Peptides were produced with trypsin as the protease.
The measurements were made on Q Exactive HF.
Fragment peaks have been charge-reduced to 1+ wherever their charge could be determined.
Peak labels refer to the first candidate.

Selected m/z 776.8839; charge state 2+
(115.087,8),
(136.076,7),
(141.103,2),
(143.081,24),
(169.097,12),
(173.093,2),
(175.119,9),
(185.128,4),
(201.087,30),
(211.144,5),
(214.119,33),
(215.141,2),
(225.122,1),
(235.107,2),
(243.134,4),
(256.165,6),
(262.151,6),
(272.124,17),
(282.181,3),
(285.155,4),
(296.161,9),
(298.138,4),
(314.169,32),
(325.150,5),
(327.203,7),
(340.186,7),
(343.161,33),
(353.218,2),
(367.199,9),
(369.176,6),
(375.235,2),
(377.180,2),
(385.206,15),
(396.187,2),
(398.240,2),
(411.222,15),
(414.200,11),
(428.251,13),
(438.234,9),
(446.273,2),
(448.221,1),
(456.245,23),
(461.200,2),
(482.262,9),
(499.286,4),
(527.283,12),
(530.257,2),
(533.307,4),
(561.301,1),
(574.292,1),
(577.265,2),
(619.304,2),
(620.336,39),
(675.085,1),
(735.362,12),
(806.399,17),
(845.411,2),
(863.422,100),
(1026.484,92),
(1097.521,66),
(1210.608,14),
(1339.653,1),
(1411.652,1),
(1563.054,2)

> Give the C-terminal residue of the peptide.
That is arginine (R).

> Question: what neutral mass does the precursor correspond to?
It is 1551.753 Da, since (m/z − 1.00728) × 2 gives that value.

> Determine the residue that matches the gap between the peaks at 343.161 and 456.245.
Peak-to-peak difference 113.084; matches leucine or isoleucine (L/I), residue mass 113.084.

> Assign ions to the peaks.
{"115.087": "a2", "136.076": "immonium Y", "143.081": "b2", "173.093": "int AE-CO", "175.119": "y1", "185.128": "int LA", "201.087": "int AE", "214.119": "b3", "215.141": "int EL-CO", "225.122": "int EL-H2O", "235.107": "int AY", "243.134": "int EL", "262.151": "y2", "272.124": "int AAE", "296.161": "int AEL-H2O", "314.169": "int AEL", "325.150": "b4-H2O", "343.161": "b4", "375.235": "y3", "385.206": "int AAEL", "428.251": "a5", "438.234": "b5-H2O", "446.273": "y4", "456.245": "b5", "499.286": "a6", "527.283": "b6", "533.307": "y5", "620.336": "y6", "735.362": "y7", "806.399": "y8", "845.411": "y9-H2O", "863.422": "y9", "1026.484": "y10", "1097.521": "y11", "1210.608": "y12", "1339.653": "y13"}

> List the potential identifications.
AAAELAYGADSSALSR (confidence 99%)